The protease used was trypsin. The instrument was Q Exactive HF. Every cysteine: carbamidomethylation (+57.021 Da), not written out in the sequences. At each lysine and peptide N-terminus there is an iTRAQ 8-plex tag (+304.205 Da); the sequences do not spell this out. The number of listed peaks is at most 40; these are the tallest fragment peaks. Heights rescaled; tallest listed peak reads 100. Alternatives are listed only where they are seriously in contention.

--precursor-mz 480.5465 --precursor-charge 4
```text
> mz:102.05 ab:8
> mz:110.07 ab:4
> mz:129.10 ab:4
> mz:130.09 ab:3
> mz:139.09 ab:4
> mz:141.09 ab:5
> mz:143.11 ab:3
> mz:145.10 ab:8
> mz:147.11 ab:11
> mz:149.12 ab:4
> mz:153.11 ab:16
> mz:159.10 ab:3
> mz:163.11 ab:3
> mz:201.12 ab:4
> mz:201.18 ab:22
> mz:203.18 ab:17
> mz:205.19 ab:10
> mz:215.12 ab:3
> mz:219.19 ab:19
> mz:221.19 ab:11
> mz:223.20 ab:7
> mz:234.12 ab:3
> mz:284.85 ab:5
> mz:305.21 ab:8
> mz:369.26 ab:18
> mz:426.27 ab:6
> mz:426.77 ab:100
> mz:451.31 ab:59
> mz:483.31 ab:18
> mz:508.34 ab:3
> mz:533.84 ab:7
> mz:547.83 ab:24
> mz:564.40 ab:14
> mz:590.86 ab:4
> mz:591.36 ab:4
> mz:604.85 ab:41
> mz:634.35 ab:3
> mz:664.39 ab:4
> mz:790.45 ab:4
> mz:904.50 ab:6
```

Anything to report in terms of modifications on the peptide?
No, there is none to report.

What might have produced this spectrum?
KDLENFLK (prob. 0.99)

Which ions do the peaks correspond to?
- 102.05: immonium E
- 305.21: tag ion
- 369.26: b1++
- 426.77: b2++
- 451.31: y1+
- 483.31: b3++
- 547.83: b4++
- 564.40: y2+
- 604.85: b5++

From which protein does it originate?
Utrophin (UTRN, A0A452DQU9), residues 2441 to 2448; number of other genes with the same peptide: 10.